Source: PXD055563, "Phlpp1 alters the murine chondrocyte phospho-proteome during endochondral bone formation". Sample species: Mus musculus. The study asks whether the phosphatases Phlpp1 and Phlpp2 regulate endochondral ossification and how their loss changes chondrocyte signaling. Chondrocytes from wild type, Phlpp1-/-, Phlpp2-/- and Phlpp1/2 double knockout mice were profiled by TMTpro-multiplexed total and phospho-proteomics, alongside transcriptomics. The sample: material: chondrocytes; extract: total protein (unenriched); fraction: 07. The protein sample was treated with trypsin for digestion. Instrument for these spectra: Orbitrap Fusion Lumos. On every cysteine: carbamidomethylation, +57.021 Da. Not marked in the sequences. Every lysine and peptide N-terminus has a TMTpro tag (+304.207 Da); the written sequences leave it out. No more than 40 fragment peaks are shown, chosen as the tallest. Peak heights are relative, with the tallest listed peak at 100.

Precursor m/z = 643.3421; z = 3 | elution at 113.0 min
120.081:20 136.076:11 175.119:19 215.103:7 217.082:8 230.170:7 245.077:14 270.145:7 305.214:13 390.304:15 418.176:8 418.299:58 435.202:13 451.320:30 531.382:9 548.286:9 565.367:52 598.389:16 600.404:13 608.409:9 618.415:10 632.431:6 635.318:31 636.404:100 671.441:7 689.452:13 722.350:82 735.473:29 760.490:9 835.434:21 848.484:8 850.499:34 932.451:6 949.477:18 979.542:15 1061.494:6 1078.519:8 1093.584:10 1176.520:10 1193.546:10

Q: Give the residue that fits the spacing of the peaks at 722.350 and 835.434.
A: The step is 113.084; leucine or isoleucine (L/I) has residue mass 113.084 and matches it.

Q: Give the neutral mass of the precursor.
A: From (m/z − 1.00728) × 3 we get 1927.004 Da.

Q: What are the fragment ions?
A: 175.12 y1 +R, 435.20 y3 +ME, 548.29 y4 +I, 635.32 y5 +S, 722.35 y6 +S, 835.43 y7 +L, 949.48 y8 +N, 1078.52 y9 +E, 1193.55 y10 +D, 418.30 b1 +I, 565.37 b2 +F, 636.40 b3 +A, 735.47 b4 +V, 850.50 b5 +D, 979.54 b6 +E, 1093.58 b7 +N, 418.18 y3-NH3, 932.45 y8-NH3, 1061.49 y9-NH3, 1176.52 y10-NH3, 390.30 a1, 608.41 a3, 215.10 VD internal, 217.08 DE-CO internal, 245.08 DE internal, 120.08 Imm-F, 305.21 tag ion

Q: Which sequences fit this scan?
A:
#1 IFAVDENLSSIMER [99%]